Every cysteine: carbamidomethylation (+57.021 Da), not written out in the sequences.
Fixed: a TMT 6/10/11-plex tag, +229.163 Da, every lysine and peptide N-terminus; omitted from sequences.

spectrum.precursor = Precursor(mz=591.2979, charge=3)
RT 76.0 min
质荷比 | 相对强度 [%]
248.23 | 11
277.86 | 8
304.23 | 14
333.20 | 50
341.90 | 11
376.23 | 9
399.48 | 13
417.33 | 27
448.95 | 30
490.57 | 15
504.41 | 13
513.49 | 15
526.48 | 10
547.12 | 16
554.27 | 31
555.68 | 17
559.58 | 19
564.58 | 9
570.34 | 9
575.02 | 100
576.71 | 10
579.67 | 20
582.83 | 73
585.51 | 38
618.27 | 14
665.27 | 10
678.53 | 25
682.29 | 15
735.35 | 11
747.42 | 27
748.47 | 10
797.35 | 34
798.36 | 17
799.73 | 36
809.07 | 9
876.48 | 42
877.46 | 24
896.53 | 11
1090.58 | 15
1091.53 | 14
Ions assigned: y2 +Q(deam)R (304.23), y3 +L (417.33), y4 +H (554.27), y4 2+ (277.86), y5 +Q (682.29), y5 2+ (341.90), y6 +D (797.35), y6 2+ (399.48), y7 +V (896.53), y7 2+ (448.95), y8 2+ +E (513.49), b3 +WTT (618.27), b4 +E (747.42), b5 +E (876.48), b7 +VD (1090.58), b9 2+ +QH (678.53), b10 2+ +L (735.35), b11 2+ +Q(deam) (799.73), y5-NH3 (665.27), y8-H2O 2+ (504.41), precursor-H2O 3+ (585.51), b4 iso1 (748.47), y6 iso1 (798.36), b5 iso1 (877.46)
Possible sequences:
1) WTTEEVDQHLQ(deam)R	0.95
Molecular formula: C74[13C]4H119N20[15N]O26
Calculated monoisotopic mass: 1770.8740 Da
Mass error: -1.2 ppm
Cleavages seen: 9 of 11
Species: Paratrimastix pyriformis
Measured neutral mass: 1770.872 Da

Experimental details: The biological material was derived from Paratrimastix pyriformis. The sample: material: cells; tmt channels: differential centrifugation subcellular fractions (LOPIT). Digestion of the proteins employed trypsin. The fragmentation method was CID, and the measurements were made on Orbitrap Fusion. Low-resolution MS/MS; allow 0.5 m/z on fragment masses.